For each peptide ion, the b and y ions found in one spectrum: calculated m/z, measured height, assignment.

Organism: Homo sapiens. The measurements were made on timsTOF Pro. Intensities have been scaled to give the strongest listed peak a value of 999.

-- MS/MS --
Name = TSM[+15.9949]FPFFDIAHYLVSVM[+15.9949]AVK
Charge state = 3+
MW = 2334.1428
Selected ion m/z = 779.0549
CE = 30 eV
# M/Z  Relative  ion
483.19  576  b4
580.24  999  b5
581.82  601  y10++
673.88  880  y12++
731.39  880  y13++
874.38  737  b7
926.99  669  y16++
1000.52  372  y17++
1025.57  889  y9
1162.63  567  y10

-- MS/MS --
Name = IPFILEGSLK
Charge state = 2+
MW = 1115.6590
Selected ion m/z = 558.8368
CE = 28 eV
# M/Z  Relative  ion
211.14  858  b2
260.20  999  y2
646.38  778  y6
759.46  516  y7
857.48  456  b8
906.53  711  y8
1003.58  315  y9

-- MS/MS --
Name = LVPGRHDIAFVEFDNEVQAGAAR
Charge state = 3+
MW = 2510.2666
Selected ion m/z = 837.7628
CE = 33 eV
# M/Z  Relative  ion
246.16  999  y2
374.21  545  y4
445.25  534  y5
458.24  887  y9++
480.27  545  b9++
553.81  545  b10++
573.31  502  y6
589.28  646  y11++
603.34  721  b11++
653.80  679  y12++
660.39  363  b6
667.86  652  b12++
672.38  283  y7
741.40  513  b13++
775.42  128  b7
776.87  454  y14++
798.91  534  b14++
801.42  460  y8
855.93  481  b15++
888.51  198  b8
915.46  481  y9
920.45  523  b16++
959.54  182  b9
969.99  785  b17++
1030.49  262  y10
1034.02  497  b18++
1069.54  433  b19++
1098.05  262  b20++
1106.61  144  b10
1150.06  401  y21++
1177.56  374  y11
1205.68  85  b11
1306.60  556  y12

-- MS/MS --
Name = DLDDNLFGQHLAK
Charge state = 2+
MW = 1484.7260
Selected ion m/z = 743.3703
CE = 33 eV
# M/Z  Relative  ion
229.12  73  b2
344.15  999  b3
468.29  288  y4
573.22  784  b5
596.35  277  y5
653.37  333  y6
686.30  576  b6
800.44  463  y7
833.37  260  b7
890.39  463  b8
913.53  215  y8
1027.57  705  y9
1155.51  220  b10

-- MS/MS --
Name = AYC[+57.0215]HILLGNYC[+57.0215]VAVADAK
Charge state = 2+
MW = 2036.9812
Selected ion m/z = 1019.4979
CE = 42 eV
# M/Z  Relative  ion
532.20  263  b4
645.28  483  b5
758.37  999  b6
833.42  779  y8
871.45  604  b7
928.47  461  b8

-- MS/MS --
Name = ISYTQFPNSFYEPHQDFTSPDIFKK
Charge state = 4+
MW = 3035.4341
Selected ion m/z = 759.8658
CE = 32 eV
# M/Z  Relative  ion
364.19  219  b3
422.28  339  y3
465.23  210  b4
593.29  305  b5
740.36  227  b6
747.44  557  y6
780.40  314  y13++
926.45  347  y15++
935.52  173  y8
999.98  999  y16++
1038.49  611  b9
1043.50  483  y17++
1100.52  442  y18++
1101.99  227  b18++
1149.05  99  y19++
1185.56  182  b10

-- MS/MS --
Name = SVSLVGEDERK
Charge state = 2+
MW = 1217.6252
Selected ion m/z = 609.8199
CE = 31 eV
# M/Z  Relative  ion
274.14  999  b3
387.22  248  b4
432.26  258  y3
486.29  402  b5
547.28  513  y4
676.33  389  y5
733.35  573  y6
787.38  329  b8
832.42  456  y7
916.43  402  b9
945.50  208  y8
1032.53  630  y9

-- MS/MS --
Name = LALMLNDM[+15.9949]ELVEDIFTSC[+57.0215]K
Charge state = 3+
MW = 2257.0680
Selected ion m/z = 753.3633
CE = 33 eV
# M/Z  Relative  ion
495.22  999  y4
549.76  707  y9++
642.29  633  y5
755.38  583  y6
771.41  589  b7
870.40  763  y7
918.44  230  b8
999.45  217  y8
1047.48  62  b9
1160.57  217  b10

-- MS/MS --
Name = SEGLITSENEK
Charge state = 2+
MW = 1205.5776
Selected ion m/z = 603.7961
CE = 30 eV
# M/Z  Relative  ion
274.10  576  b3
276.16  570  y2
387.19  456  b4
390.20  602  y3
500.27  375  b5
601.32  239  b6
606.27  320  y5
707.32  999  y6
820.40  337  y7
990.51  386  y9

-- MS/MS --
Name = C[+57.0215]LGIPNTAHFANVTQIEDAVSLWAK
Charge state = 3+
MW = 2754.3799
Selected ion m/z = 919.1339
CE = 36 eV
# M/Z  Relative  ion
274.12  266  b2
331.14  999  b3
404.23  394  y3
444.23  944  b4
517.31  153  y4
604.35  350  y5
630.34  408  y11++
648.81  244  b12++
680.86  598  y12++
698.35  295  b13++
748.87  33  b14++
812.90  405  b15++
827.41  248  b8
869.44  434  b16++
889.48  288  y8
991.48  299  b18++
1018.52  299  y9
1026.99  241  b19++
1108.06  310  y20++
1111.54  208  b10
1156.59  164  y21++
1182.57  270  b11
1241.64  390  y23++
1259.66  69  y11
1395.68  113  b13

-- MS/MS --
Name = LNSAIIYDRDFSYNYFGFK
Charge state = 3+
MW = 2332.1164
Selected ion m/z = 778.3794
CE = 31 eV
# M/Z  Relative  ion
228.13  525  b2
386.20  220  b4
469.72  396  y7++
498.27  353  y4
499.29  422  b5
513.24  538  y8++
612.37  327  b6
661.33  215  y5
722.34  521  y11++
775.38  228  y6
779.85  534  y12++
861.38  396  y13++
917.93  409  y14++
918.43  676  b15++
974.47  383  y15++
1009.99  999  y16++
1053.50  500  y17++
1110.52  719  y18++

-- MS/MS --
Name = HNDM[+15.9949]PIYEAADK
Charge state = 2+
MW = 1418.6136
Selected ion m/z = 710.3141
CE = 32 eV
# M/Z  Relative  ion
514.17  378  b4
533.26  999  y5
696.32  556  y6
724.31  438  b6
906.46  367  y8
1016.41  491  b8
1053.49  248  y9
1168.52  254  y10

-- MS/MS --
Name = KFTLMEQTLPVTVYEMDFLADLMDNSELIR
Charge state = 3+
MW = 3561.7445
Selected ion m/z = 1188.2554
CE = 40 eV
# M/Z  Relative  ion
401.29  791  y3
530.33  999  y4
731.40  391  y6
846.43  932  y7
977.47  724  y8
1087.51  733  y18++
1205.58  241  y10